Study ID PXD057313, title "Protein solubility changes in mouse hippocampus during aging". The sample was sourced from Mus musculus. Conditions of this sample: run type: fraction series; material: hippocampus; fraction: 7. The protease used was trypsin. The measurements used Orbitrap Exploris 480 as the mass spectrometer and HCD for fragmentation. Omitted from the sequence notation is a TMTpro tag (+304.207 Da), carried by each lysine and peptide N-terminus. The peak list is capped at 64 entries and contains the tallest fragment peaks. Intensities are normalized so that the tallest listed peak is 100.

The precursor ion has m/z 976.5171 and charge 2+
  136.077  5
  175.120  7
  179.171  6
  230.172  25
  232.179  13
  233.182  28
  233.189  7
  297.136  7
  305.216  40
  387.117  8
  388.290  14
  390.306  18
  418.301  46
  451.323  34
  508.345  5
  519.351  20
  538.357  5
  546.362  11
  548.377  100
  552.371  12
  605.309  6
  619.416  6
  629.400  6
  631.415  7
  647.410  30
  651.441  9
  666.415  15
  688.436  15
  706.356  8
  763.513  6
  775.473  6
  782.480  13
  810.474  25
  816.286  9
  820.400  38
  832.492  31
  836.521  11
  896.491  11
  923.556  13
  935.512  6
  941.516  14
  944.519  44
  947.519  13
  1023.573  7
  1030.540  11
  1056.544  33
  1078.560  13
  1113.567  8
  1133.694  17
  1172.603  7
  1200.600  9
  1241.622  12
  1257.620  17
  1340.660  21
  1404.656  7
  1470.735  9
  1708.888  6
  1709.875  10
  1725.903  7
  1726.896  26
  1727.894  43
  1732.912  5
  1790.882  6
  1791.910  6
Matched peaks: imm(Y) at 136.077; intact tag at 305.216; a(1) at 390.306; b(1) at 418.301; y(1) at 451.323; b(2) at 519.351; y(2) at 548.377; a(3) at 619.416; b(3)-H2O at 629.400; y(3)-CH4SO at 631.415; b(3) at 647.410; y(4)-CH4SO at 688.436; y(5)-CH4SO at 775.473; a(4) at 782.480; b(4) at 810.474; y(6)-CH4SO at 832.492; y(6) at 896.491; b(5) at 941.516; parent-CH4SO++ at 944.519; y(7)-CH4SO at 947.519; b(6) at 1056.544; y(8)-CH4SO at 1078.560; b(7) at 1113.567; a(8) at 1172.603; b(8) at 1200.600; y(9)-CH4SO at 1241.622; b(9) at 1257.620; b(10)-CH4SO at 1340.660; b(10) at 1404.656; y(11)-CH4SO at 1470.735
Rank 1: LTQYMDGSGM[Oxidation]PK
Certainty: firm
Theoretical neutral mass: 1951.0040 Da
Explained intensity: 60%
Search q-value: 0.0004
From protein: Calcium/calmodulin-dependent protein kinase type II subunit delta (Camk2d, Q6PHZ2)
Residues: 434-445
Order taken from the database: none